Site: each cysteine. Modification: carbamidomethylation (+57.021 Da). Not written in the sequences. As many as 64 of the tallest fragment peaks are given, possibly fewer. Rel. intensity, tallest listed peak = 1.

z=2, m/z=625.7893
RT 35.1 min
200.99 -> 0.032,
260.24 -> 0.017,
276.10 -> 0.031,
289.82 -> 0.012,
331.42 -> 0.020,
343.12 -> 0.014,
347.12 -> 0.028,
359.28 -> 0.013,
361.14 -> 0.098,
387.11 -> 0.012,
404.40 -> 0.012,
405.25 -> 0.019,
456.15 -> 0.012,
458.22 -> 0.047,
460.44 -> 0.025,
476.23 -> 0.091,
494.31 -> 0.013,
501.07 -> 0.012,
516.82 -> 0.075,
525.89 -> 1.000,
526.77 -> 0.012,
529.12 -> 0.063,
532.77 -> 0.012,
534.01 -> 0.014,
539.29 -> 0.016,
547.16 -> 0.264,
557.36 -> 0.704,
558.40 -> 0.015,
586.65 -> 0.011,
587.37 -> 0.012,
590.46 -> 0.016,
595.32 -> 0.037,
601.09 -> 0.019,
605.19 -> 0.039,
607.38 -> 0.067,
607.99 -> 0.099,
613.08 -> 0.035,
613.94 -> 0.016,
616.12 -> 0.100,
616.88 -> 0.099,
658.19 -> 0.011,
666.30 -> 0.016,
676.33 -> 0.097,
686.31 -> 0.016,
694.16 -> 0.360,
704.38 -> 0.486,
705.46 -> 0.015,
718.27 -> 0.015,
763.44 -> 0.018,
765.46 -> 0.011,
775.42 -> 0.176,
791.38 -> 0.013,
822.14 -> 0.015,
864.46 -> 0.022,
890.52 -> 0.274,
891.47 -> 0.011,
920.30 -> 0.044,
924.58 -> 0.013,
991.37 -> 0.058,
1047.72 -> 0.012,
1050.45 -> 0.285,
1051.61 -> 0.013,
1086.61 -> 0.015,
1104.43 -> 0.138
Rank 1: AECDAFPEALK (confidence 0.99)
Mods: only the fixed ones; Molecular formula: C54H83N13O19S; Cleavages seen: 9 of 10; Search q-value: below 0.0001; Measured neutral mass: 1249.564 Da; Order taken from the database: A1-E2
Peak labels: y4 at 460.44, y5 at 557.36, y6 at 704.38, y7 at 775.42, y8 at 890.52, y9 at 1050.45, y9^2 at 525.89, b2 at 200.99, b3 at 361.14, b4 at 476.23, b5 at 547.16, b6 at 694.16, b8 at 920.30, b9 at 991.37, b10 at 1104.43, y9-H2O^2 at 516.82, b4-H2O at 458.22, b5-H2O at 529.12, b6-H2O at 676.33, y5 13C at 558.40, y6 13C at 705.46, y8 13C at 891.47, y9 13C at 1051.61

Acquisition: Sample organism: Verticillium longisporum. Recorded for this sample: strain: Vl43; material: culture supernatant (exoproteome); medium: simulated xylem medium; time: 4 days in test medium after 4 days pre-culture. Digestion enzyme: trypsin. These are CID spectra acquired on LTQ Orbitrap Velos. Fragment masses are of low resolution, good to about 0.5 m/z.